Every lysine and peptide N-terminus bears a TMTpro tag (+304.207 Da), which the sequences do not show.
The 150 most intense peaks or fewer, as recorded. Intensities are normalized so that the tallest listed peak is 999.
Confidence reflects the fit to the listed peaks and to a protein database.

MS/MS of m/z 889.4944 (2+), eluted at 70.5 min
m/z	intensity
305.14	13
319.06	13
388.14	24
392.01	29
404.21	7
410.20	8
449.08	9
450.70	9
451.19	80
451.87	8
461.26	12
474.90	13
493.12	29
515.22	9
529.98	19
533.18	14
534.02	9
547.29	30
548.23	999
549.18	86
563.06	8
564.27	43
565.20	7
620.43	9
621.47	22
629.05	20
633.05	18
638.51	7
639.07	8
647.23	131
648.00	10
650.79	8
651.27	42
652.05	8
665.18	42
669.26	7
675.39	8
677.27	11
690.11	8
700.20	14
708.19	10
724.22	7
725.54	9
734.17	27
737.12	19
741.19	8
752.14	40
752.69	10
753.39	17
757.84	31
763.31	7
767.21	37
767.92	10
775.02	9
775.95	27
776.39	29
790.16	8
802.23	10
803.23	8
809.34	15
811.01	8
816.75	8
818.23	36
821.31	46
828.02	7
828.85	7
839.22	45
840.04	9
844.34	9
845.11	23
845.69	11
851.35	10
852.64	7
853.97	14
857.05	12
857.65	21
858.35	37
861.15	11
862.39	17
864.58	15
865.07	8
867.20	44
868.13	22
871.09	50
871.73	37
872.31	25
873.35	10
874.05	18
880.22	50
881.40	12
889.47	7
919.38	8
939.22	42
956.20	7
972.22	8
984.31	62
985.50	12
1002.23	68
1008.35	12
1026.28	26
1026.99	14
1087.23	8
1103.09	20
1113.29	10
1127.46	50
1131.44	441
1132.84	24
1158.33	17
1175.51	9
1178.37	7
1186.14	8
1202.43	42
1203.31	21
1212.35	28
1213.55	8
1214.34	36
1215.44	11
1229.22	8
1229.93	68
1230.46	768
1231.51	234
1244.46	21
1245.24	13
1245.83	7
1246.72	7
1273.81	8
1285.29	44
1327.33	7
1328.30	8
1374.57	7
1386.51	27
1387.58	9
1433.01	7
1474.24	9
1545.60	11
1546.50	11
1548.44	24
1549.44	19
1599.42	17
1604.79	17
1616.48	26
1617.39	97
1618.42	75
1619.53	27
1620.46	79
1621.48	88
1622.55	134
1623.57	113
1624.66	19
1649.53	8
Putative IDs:
#1 STASTSYEVPK | 99%
Modified residues: only the fixed ones
Calculated mass: 1776.9755 Da
Error: -0.7 ppm
Intensity explained: 58%
Bond coverage: 9 of 10
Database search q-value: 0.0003
Stretches of unproven order: A3-S4
Fragment ions:
- 392.01: b1
- 451.19: y1
- 493.12: b2
- 548.23: y2
- 549.18: y2 isotope
- 647.23: y3
- 651.27: b4
- 734.17: b5-H2O
- 752.14: b5
- 776.39: y4
- 821.31: b6-H2O
- 839.22: b6
- 840.04: b6 isotope
- 984.31: b7-H2O
- 985.50: b7-H2O isotope
- 1002.23: b7
- 1026.28: y6
- 1127.46: y7
- 1131.44: b8
- 1202.43: a9
- 1212.35: b9-H2O
- 1213.55: b9-H2O isotope
- 1230.46: b9
- 1231.51: b9 isotope
- 1386.51: y10
- 1387.58: y10 isotope

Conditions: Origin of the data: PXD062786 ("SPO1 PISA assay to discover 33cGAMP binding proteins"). Species of origin: Bacillus phage SPO1. Experimental condition: material: phage-infected cell lysate; extract: soluble protein after heat treatment (PISA); multiplexed conditions: buffer control, 3′3′-cGAMP 200 µM, 3′3′-cGG 200 µM; heat gradient 48–58 °C. Protease used: trypsin. Instrument: Orbitrap Eclipse; fragmentation: CID. Fragment masses are of low resolution, good to about 0.5 m/z.